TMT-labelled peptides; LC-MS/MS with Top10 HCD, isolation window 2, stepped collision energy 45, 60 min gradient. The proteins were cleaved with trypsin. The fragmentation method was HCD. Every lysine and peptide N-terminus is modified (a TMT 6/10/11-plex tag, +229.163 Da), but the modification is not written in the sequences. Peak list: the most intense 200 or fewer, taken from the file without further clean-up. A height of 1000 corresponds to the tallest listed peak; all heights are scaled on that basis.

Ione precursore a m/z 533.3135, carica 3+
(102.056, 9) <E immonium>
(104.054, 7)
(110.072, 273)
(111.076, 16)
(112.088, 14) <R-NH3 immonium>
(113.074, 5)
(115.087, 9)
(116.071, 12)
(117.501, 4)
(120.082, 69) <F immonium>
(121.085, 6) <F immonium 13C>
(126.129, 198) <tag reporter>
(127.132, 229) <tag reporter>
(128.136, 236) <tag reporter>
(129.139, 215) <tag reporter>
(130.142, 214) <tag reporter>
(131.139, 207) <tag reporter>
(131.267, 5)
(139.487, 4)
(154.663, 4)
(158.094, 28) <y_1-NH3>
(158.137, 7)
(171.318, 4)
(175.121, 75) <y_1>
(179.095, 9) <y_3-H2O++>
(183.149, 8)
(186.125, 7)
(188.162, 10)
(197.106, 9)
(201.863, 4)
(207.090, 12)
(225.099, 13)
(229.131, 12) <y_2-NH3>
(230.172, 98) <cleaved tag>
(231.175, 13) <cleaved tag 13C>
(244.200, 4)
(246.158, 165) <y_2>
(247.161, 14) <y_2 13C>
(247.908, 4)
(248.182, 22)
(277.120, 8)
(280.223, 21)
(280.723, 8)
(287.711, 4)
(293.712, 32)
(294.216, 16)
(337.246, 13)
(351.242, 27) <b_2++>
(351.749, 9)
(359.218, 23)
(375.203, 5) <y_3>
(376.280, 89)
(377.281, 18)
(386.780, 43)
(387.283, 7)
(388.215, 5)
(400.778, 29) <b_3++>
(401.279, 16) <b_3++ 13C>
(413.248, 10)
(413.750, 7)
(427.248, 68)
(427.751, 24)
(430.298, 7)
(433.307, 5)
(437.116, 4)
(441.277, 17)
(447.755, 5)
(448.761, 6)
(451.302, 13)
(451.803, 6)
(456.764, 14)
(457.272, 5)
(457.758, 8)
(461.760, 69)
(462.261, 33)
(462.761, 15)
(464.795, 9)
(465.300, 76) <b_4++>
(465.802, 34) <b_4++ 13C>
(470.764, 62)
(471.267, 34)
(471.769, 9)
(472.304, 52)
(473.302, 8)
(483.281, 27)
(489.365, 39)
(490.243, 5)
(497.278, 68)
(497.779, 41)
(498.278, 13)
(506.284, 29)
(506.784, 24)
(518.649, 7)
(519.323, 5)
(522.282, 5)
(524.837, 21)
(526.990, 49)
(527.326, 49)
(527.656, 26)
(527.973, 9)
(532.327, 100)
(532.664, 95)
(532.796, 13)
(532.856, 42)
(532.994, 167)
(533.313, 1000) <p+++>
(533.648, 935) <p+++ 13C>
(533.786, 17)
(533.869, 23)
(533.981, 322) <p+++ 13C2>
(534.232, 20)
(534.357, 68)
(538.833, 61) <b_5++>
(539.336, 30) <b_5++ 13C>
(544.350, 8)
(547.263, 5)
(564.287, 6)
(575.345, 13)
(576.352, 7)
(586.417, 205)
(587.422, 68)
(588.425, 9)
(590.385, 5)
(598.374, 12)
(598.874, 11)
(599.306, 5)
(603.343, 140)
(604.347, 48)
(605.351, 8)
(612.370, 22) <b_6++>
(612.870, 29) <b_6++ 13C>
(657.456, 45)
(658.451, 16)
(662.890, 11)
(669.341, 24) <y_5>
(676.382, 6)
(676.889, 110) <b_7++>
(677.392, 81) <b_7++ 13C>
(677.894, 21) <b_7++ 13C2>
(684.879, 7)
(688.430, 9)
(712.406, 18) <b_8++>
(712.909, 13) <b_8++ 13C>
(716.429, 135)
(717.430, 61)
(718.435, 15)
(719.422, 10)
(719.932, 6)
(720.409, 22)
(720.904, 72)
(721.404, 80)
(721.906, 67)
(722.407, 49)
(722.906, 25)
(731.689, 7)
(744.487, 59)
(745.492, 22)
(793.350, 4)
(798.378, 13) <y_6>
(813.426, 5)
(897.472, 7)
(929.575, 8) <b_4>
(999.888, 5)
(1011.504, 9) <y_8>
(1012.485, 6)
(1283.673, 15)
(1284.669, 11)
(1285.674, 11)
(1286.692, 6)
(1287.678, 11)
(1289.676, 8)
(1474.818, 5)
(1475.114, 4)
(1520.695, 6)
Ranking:
  KNVEFFEAR (99%)
Modified residues: only the fixed ones
Monoisotopic mass: 1596.9030 Da
Mass error: +9.8 ppm
Share of listed intensity explained: 57%